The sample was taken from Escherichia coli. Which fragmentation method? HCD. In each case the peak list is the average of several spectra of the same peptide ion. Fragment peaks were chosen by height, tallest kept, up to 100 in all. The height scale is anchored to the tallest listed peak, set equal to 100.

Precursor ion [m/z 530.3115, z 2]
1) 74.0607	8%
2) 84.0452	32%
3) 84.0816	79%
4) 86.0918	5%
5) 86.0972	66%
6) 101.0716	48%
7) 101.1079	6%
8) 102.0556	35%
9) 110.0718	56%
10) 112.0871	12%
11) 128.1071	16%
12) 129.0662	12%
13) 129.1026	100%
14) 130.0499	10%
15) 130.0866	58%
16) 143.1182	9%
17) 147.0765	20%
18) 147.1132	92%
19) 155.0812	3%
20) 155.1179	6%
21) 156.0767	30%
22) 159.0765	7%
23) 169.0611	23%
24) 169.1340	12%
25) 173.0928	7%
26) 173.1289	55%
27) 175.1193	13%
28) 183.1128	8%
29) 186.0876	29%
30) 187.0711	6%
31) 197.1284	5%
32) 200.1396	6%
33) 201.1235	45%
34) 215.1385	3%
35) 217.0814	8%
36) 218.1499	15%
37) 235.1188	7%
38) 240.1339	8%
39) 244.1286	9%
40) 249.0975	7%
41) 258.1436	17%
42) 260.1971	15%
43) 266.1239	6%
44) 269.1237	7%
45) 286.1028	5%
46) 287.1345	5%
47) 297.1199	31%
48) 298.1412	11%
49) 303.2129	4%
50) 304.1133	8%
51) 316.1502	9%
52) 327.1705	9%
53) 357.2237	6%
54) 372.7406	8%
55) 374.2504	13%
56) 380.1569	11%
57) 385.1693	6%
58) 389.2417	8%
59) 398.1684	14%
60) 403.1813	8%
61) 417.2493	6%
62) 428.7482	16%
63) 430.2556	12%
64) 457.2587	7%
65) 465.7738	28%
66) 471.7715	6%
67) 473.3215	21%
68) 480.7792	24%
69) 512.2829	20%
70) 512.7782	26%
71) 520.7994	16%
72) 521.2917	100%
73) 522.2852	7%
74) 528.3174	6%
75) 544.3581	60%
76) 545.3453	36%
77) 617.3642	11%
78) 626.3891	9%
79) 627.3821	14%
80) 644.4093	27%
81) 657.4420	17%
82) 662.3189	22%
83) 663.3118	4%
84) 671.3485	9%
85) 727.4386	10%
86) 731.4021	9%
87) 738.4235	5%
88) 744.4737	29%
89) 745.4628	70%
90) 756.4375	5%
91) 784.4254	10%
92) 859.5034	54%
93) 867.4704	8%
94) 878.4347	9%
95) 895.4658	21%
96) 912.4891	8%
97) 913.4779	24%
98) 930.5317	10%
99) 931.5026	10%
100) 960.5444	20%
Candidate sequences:
  VTDSLAVARK, 99%
Mods: none
Elemental formula: C45H82N14O15
Calculated monoisotopic mass: 1058.6084 Da
From protein: DNA polymerase III subunit epsilon (dnaQ, P03007)
Position in protein: 127-136
Protein's organism: Escherichia coli
Fragment assignments: imm. T 74.0607 | imm. K-17 84.0816 | imm. L/I 86.0972 | imm. K 101.1079 | imm. R-17 112.0871 | y1-18 129.1026 | y1-17 130.0866 | y1 147.1132 | a2 173.1289 | b2-18 183.1128 | b2 201.1235 | int TD 217.0814 | int TDS-18 286.1028 | b3-18 298.1412 | y2 303.2129 | int TDS 304.1133 | b3 316.1502 | y3-17 357.2237 | y7^2 372.7406 | y3 374.2504 | b4-18 385.1693 | b4 403.1813 | y8^2 430.2556 | b9^2 457.2587 | y9-18^2 471.7715 | y4 473.3215 | y9^2 480.7792 | y5 544.3581 | y6 657.4420 | y7-17 727.4386 | y7 744.4737 | y8 859.5034 | y9 960.5444